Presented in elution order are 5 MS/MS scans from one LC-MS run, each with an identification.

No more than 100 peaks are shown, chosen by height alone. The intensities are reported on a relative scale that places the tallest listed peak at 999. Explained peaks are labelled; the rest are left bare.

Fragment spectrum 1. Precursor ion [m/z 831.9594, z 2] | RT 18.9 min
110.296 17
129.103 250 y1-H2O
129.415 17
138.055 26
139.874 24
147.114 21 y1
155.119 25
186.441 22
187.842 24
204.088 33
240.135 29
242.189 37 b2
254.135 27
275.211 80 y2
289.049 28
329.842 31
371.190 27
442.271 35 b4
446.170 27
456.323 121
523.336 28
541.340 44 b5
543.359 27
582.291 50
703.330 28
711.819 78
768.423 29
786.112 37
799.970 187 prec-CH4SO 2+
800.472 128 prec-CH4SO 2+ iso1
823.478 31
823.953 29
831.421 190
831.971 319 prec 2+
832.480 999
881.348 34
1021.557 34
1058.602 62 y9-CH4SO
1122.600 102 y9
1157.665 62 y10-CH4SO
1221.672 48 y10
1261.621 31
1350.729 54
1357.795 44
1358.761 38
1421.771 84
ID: KLAEVTTQM[Oxidation]QEIKK, probability 90%
Intensity explained: 37%
Backbone bonds with an ion: 5 of 13

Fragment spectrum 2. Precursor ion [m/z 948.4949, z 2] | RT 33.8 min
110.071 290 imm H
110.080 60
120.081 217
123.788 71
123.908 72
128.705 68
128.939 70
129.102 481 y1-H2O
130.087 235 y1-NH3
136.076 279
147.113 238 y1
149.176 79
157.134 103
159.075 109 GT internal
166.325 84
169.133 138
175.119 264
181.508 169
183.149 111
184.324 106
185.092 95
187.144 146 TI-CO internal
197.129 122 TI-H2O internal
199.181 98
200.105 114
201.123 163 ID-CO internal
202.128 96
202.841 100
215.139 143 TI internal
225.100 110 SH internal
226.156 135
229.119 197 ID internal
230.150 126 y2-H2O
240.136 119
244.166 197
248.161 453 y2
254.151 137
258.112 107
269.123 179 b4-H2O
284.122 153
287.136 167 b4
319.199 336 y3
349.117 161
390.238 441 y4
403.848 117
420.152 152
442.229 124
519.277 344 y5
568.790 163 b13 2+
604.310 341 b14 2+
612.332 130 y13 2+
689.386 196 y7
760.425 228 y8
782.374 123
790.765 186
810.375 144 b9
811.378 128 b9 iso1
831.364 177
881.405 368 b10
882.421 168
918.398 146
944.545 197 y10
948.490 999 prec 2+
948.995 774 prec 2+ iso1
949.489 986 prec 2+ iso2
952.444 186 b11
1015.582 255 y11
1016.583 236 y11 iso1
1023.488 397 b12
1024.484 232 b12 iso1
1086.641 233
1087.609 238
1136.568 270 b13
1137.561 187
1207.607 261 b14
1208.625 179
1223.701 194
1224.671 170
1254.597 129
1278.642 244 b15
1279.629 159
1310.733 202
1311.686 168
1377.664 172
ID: GAGTIDASHAAAIAAVEAATK, probability 99%
Intensity explained: 62%
Backbone bonds with an ion: 14 of 20
From protein: Pyruvate kinase (Pyk, O62619)

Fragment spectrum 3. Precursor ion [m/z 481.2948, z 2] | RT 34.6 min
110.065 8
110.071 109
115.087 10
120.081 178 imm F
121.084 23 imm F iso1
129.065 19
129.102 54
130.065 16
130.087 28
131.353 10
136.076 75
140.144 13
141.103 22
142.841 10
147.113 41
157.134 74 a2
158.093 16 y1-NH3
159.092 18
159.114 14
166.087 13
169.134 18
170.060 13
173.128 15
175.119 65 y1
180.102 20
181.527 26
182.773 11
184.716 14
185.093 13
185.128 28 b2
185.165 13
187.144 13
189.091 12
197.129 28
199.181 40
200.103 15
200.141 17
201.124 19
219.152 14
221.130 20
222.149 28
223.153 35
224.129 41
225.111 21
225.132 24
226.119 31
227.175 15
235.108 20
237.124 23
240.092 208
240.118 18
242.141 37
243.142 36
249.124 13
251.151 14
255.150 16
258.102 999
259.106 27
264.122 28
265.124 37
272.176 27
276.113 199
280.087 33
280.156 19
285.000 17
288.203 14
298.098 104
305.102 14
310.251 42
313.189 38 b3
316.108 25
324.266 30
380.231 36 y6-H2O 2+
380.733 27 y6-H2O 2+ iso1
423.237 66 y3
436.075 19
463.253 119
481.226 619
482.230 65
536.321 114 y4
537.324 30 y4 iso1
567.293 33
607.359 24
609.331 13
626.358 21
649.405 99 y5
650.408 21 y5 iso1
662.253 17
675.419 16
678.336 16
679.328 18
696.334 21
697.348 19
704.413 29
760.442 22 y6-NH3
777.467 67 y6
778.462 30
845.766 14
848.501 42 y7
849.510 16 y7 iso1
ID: LAQILFTR, probability 99%
Intensity explained: 19%
Backbone bonds with an ion: 6 of 7
From protein: Carbonyl reductase, isoform A (Ppdh, Q7K0F7)

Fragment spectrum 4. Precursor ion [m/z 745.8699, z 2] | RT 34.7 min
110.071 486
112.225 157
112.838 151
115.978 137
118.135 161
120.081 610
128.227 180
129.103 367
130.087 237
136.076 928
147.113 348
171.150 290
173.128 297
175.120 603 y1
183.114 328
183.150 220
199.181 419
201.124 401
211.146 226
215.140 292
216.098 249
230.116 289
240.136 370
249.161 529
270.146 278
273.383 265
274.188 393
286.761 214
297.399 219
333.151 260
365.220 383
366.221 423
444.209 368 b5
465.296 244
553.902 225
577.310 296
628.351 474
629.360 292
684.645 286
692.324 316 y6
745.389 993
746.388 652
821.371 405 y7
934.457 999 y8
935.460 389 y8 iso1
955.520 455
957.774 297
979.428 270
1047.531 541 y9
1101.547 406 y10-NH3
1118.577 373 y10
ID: SGVEAIIEDDVTSR, probability 90%
Intensity explained: 23%
Backbone bonds with an ion: 6 of 13
From protein: Glycerol-3-phosphate acyltransferase 4, isoform D (Gpat4, A0A0B4LGJ9)

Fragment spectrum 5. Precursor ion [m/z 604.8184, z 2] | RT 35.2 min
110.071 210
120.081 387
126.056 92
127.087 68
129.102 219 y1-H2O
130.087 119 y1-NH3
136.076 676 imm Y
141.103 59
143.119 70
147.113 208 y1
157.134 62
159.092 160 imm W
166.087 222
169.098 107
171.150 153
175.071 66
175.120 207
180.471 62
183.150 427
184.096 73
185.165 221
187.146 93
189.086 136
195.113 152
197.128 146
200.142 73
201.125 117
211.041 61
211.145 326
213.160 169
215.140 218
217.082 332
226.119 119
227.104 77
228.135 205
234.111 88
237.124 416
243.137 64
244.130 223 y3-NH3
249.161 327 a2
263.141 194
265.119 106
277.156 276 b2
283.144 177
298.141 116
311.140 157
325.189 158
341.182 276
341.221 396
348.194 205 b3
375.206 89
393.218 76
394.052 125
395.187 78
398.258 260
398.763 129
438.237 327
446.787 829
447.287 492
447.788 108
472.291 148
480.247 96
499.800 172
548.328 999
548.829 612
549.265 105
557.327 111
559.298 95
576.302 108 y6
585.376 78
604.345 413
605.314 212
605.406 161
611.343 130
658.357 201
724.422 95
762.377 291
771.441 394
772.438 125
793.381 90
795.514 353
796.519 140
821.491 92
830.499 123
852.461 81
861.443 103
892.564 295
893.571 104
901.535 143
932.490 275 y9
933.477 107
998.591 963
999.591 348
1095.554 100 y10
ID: LYAVWESVGGK, probability 99%
Intensity explained: 15%
Backbone bonds with an ion: 5 of 10
From protein: GH08893p (Dmel\CG11790, Q8SWX6)

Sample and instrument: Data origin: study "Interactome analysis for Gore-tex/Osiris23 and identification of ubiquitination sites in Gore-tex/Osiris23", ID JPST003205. Sampled organism(s): Drosophila melanogaster. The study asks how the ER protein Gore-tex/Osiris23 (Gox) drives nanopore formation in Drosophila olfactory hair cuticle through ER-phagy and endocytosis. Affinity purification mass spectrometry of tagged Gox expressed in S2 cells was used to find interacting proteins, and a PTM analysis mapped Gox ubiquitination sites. The sample: strain: Schneider 2 (S2) cells; material: cultured cells; medium: Sf-900II serum-free medium. Digestion was done with trypsin.